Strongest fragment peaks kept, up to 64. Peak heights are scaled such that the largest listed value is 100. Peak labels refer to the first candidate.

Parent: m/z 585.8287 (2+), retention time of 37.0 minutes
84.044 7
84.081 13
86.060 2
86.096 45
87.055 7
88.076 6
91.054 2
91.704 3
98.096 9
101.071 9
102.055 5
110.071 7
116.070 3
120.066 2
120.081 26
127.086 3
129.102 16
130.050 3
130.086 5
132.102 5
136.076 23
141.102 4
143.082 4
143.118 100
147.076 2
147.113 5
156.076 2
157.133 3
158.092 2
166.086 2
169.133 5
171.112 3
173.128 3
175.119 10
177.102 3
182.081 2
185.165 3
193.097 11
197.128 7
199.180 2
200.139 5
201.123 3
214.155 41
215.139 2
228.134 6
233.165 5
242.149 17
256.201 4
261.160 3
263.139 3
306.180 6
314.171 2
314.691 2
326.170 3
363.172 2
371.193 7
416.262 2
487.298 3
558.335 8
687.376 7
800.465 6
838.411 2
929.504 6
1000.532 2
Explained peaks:
84.044: imm(E-H2O)
86.096: imm(L/I)
101.071: imm(Q)
102.055: imm(E)
143.082: internal AA
143.118: a1
158.092: y1-NH3
171.112: b1
175.119: y1
214.155: a2
242.149: b2
314.171: internal AEL
371.193: b3
416.262: y3
487.298: y4
558.335: y5
687.376: y6
800.465: y7
929.504: y8
1000.532: y9
First choice: [+57.0215]-LAELEAALQR
ID confidence: fairly high
Modifications: carbamidomethylation on the N-terminus; Molecular formula: C50H87N15O17; Calculated mass: 1169.6404 Da; Precursor error: +2.1 ppm; Cleavages seen: 8 of 9; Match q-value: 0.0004; Neutral mass: 1169.643 Da; Stretches of unproven order: L8-Q9

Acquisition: Protease for the digest: trypsin. Fragmentation = HCD.